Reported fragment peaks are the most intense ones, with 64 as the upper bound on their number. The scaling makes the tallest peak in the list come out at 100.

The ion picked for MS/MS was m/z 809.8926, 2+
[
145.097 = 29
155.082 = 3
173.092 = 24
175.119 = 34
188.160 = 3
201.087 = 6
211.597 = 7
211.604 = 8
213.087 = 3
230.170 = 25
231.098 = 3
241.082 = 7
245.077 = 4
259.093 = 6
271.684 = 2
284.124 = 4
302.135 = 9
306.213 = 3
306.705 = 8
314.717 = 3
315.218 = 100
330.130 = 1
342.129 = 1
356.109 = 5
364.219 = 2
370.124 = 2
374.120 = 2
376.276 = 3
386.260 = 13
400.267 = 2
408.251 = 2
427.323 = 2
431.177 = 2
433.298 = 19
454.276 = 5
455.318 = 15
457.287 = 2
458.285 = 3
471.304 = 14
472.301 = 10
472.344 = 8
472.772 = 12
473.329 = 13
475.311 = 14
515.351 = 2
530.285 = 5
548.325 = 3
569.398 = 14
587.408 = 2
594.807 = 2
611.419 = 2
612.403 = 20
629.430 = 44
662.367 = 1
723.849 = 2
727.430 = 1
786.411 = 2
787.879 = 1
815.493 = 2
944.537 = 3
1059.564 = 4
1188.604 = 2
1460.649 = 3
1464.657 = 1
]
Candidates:
* TAEEEDEADPK[+229.1629]R | 99%
PTMs: a TMT 6/10/11-plex tag on K11
Molecular formula: C63[13C]4H108N17[15N]O28
Bonds covered: 8 of 11
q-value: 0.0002
From protein: Parathymosin (Ptms, Q9D0J8)
Residues: 81-92
Order not shown by the fragments: T1-A2, A8-D9, P10-K11
Fragment matches: {"y3": 629.430, "y1": 175.119, "a2": 145.097, "tag ion": 230.170, "b2": 173.092, "y3-NH3": 612.403, "y6 2+": 472.772, "b3": 302.135, "y7 2+": 530.285, "EED-H2O internal": 356.109, "b3-H2O": 284.124, "y7": 1059.564, "y6": 944.537, "b2-H2O": 155.082, "y3-H2O": 611.419, "y8 2+": 594.807, "y5": 815.493, "y8": 1188.604, "b4": 431.177, "y10 2+": 723.849, "EED internal": 374.120, "y2-NH3": 515.351, "y4-NH3": 727.430, "AEE internal": 330.130}

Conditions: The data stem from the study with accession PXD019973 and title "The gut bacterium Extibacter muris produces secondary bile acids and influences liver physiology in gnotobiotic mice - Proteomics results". The sample derives from Mus musculus. Recorded for this sample: material: liver. Proteins were subjected to digestion with trypsin. Run on Q Exactive HF.